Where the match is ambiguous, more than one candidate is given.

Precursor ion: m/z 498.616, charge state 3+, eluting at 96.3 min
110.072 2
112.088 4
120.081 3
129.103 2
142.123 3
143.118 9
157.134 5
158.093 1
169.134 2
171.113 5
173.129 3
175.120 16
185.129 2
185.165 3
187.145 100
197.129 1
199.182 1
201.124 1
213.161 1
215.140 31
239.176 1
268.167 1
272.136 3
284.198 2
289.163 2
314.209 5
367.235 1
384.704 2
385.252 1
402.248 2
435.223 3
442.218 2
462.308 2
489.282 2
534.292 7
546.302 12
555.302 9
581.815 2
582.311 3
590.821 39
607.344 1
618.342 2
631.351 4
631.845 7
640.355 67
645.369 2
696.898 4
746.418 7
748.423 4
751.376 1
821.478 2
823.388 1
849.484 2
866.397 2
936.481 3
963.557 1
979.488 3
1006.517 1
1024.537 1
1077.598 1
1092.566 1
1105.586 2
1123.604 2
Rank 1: TLVAILDTVGSINR with a sodium ion in place of a proton (+21.982 Da); the site is not settled (confidence 0.90)
Observed mass: 1492.826 Da
Annotation: 112.088: immonium R-NH3; 143.118: VA-CO internal; 157.134: AI-CO internal; 158.093: y1-NH3; 171.113: VA internal; 173.129: TV-CO internal; 175.120: y1; 185.129: AI internal; 185.165: LV-CO internal; 187.145: a2; 197.129: b2-H2O; 201.124: TV internal; 213.161: LV internal; 215.140: b2; 272.136: y2-NH3; 284.198: LVA internal; 289.163: y2; 314.209: b3; 367.235: b4-H2O; 402.248: y3; 435.223: AILD[Cation:Na] internal; 442.218: y8++; 489.282: y4; 546.302: y5; 555.302: y10++; 581.815: y11-H2O++; 582.311: y11-NH3++; 590.821: y11++; 631.351: y12-H2O++; 631.845: y12-NH3++; 640.355: y12++; 645.369: y6; 696.898: y13++; 746.418: y7; 748.423: b7; 866.397: y8-NH3; 979.488: y9-NH3; 1092.566: y10-NH3

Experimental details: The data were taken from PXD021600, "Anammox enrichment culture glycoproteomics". Species in the dataset: Candidatus Kuenenia stuttgartensis and Candidatus Brocadia sapporoensis. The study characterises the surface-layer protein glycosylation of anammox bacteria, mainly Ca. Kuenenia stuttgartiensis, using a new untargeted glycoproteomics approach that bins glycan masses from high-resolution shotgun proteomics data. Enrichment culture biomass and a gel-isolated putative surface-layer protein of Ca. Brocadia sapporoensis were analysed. Conditions of this sample: material: enrichment culture biomass. The protein sample was treated with trypsin for digestion. Setup: Q Exactive, HCD.